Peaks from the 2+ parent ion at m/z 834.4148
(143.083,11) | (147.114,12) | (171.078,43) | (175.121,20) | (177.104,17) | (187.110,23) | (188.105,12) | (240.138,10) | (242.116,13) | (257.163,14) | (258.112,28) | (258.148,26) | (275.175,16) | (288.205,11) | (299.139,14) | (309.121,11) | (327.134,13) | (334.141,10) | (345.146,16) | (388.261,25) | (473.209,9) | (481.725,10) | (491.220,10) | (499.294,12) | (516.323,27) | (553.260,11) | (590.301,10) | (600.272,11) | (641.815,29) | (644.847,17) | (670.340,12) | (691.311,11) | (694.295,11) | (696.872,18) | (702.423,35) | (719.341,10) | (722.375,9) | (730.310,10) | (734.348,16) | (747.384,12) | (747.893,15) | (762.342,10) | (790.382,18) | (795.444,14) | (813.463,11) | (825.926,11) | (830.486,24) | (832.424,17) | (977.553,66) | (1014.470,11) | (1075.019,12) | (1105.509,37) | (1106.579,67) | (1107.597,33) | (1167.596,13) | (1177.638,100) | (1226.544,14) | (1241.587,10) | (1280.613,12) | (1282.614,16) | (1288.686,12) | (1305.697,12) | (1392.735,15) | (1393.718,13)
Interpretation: SSTSQAEFQK[+58.0055]QIQK (likely)
Precursor neutral mass: 1666.815 Da
Ions assigned:
mz,ion
147.114,y1
257.163,y2-H2O
258.112,b3-H2O
258.148,y2-NH3
275.175,y2
345.146,b4-H2O
388.261,y3
473.209,b5-H2O
491.220,b5
499.294,y4-NH3
516.323,y4
590.301,internal-FQK[+58.0055]Q
644.847,y10-NH3^2
696.872,y11^2
702.423,y5
747.384,y12^2
747.893,y12^2 isotope
813.463,y6-NH3
830.486,y6
977.553,y7
1177.638,y9
1288.686,y10-NH3
1305.697,y10
1392.735,y11

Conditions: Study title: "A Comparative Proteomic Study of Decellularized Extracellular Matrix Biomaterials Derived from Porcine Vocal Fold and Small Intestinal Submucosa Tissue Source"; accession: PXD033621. Organism(s): Sus scrofa. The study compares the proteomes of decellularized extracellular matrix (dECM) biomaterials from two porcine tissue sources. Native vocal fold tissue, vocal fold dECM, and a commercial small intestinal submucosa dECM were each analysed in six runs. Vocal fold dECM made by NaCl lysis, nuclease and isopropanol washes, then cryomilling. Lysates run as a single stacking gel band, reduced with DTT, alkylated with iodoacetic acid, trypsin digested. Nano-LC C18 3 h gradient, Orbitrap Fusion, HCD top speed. Conditions of this sample: material: small intestinal submucosa; treatment: decellularized (commercial). The peptides result from digestion with trypsin. Data were collected on Orbitrap Fusion.